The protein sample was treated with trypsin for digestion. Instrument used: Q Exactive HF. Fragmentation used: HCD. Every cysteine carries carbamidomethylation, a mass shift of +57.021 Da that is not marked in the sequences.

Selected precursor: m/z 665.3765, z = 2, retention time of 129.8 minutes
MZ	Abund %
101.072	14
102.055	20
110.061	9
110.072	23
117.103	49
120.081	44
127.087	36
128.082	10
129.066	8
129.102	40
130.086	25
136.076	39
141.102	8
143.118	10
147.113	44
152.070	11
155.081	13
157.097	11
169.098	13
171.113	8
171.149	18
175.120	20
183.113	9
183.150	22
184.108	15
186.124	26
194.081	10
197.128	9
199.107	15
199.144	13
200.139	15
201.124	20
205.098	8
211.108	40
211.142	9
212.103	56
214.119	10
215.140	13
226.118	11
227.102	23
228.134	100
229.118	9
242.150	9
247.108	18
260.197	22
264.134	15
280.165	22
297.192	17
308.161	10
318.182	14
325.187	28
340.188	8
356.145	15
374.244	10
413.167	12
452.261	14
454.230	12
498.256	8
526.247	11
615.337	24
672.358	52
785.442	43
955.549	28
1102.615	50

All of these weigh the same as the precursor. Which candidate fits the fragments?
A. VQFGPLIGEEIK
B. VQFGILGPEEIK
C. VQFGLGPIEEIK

Answer: B (VQFGILGPEEIK).

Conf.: 0.99
Peak labels:
101.07 → Q immonium
102.06 → E immonium
120.08 → F immonium
129.10 → y1-H2O
130.09 → y1-NH3
147.11 → y1
200.14 → a2
211.11 → b2-NH3
228.13 → b2
260.20 → y2
318.18 → internal-FGI
356.15 → internal-PEE
413.17 → internal-GPEE
615.34 → y5
672.36 → y6
785.44 → y7
955.55 → y9
1102.62 → y10